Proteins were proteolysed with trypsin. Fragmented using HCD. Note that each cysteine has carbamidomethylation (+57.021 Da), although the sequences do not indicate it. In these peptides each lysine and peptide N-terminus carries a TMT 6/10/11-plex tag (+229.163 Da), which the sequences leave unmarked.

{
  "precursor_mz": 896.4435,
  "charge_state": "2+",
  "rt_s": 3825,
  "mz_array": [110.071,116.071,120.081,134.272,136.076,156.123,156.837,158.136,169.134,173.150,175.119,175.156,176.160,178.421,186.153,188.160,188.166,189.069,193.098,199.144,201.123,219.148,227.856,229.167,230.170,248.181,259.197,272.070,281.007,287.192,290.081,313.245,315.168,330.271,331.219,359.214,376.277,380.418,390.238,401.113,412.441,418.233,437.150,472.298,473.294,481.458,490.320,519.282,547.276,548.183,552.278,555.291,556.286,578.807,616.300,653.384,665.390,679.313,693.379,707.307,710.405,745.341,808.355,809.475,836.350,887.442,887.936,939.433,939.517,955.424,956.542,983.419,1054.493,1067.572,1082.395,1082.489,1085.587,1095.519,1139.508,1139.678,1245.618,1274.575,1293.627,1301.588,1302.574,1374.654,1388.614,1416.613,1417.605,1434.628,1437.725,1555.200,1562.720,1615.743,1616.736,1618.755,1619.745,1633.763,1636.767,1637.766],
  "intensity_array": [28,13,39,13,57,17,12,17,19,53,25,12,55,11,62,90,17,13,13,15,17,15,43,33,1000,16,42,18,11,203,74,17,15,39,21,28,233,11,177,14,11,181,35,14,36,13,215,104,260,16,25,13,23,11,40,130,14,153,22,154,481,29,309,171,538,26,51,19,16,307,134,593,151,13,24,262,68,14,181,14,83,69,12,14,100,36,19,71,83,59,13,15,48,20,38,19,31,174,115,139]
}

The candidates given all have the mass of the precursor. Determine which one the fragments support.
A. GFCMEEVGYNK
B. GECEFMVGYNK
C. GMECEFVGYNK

Option C.

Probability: 0.99
Fragment ions: 120.081 Imm-F | 136.076 Imm-Y | 230.170 intact tag | 259.197 a1 | 272.070 int(EC-H2O) | 287.192 b1 | 290.081 int(EC) | 376.277 y1 | 390.238 a2 | 418.233 b2 | 437.150 int(CEF) | 473.294 y2-NH3 | 490.320 y2 | 519.282 a3 | 547.276 b3 | 653.384 y3 | 679.313 a4 | 693.379 y4-NH3 | 707.307 b4 | 710.405 y4 | 808.355 a5 | 809.475 y5 | 836.350 b5 | 887.442 p-H2O++ | 887.936 p-NH3++ | 939.517 y6-NH3 | 955.424 a6 | 956.542 y6 | 983.419 b6 | 1054.493 a7 | 1067.572 y7-H2O | 1082.489 b7 | 1085.587 y7 | 1139.508 b8 | 1245.618 y8 | 1274.575 a9 | 1302.574 b9 | 1374.654 y9 | 1388.614 a10 | 1416.613 b10 | 1417.605 b10 isotope